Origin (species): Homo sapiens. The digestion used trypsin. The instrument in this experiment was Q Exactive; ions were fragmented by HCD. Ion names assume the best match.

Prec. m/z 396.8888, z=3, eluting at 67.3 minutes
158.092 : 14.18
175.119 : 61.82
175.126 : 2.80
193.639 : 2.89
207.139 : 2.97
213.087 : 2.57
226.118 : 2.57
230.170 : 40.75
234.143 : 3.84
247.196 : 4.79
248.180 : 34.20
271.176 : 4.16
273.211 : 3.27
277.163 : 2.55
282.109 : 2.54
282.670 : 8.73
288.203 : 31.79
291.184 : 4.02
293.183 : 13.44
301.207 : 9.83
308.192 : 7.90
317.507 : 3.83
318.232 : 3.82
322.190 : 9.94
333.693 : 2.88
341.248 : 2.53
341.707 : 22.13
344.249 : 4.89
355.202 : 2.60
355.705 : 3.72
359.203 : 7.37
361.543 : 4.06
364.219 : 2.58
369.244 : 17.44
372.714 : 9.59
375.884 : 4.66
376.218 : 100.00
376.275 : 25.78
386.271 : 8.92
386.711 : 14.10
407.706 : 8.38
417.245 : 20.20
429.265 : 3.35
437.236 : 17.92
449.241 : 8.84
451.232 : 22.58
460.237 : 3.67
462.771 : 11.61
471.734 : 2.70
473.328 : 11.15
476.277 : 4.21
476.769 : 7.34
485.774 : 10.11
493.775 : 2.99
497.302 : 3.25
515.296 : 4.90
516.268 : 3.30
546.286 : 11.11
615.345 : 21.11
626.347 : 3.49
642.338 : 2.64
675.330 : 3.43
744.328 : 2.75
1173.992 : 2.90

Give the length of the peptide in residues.
Residues: 7.

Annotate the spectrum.
175.119 -> y1; 288.203 -> y2; 417.245 -> y3; 546.286 -> y4; 675.330 -> y5; 386.271 -> b1; 193.639 -> b1++; 322.190 -> b3++; 386.711 -> b4++; 451.232 -> b5++; 158.092 -> y1-NH3; 271.176 -> y2-NH3; 497.302 -> b2-NH3; 626.347 -> b3-NH3; 230.170 -> tag ion

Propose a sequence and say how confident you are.
* [TMT6plex]-RQEEELR [99%]

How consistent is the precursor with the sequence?
The m/z should be 396.8893 in theory, so the error is -1.3 ppm.

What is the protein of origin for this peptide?
Golgin subfamily A member 6-like protein 2 (GOLGA6L2, Q8N9W4), residues 276 to 282 (other genes whose proteins hold it: 2).